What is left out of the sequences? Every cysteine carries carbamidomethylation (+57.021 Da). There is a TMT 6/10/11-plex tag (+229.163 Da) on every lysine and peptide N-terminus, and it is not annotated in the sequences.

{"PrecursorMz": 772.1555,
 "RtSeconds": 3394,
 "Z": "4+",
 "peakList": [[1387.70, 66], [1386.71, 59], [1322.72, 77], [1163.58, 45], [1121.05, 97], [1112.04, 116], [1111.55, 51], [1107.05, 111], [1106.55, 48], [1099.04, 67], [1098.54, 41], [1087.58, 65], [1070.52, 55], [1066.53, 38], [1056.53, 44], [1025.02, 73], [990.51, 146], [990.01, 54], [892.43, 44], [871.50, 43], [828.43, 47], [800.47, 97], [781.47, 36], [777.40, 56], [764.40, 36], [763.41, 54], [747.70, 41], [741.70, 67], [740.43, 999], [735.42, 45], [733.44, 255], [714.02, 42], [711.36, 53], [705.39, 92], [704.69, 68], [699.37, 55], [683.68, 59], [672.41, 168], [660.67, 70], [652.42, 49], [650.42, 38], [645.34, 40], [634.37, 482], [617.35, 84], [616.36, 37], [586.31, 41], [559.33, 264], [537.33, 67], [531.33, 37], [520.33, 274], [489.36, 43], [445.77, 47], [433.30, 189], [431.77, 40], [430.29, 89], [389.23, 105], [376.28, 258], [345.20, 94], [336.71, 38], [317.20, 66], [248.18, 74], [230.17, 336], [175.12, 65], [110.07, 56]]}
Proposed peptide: SIELQATDGHDRPLTDCTIVNSGK (prob. 0.99)
PTMs: only the fixed ones; Share of listed intensity explained: 45%; Backbone bonds with an ion: 13 of 23; From protein: Peptidyl-prolyl cis-trans isomerase C (Ppic, P30412); Neutral mass: 3084.593 Da; Specificity: one end was not made by the enzyme; Order not fixed by the main ion series: T7-D8, G9-D16, C17-I19
Matched peaks:
ion	m/z
y4	634.37
cleaved tag	230.17
y3	520.33
b3	559.33
y1	376.28
y5	733.44
y2	433.30
b4	672.41
b18-NH3++	1112.04
b5	800.47
b2	430.29
y4-NH3	617.35
y18-H2O++	1099.04
b1	317.20
b8	1087.58
immonium H	110.07
b16++	990.01
b6	871.50
y4-H2O	616.36

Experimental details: Species listed for the study: Homo sapiens and Mus musculus. Conditions of this sample: method: TMT isobaric labelling, high pH reversed-phase fractionation, nanoLC-MS/MS DDA; fraction: fraction 10. The protein sample was treated with trypsin for digestion. Fragmentation was carried out by HCD.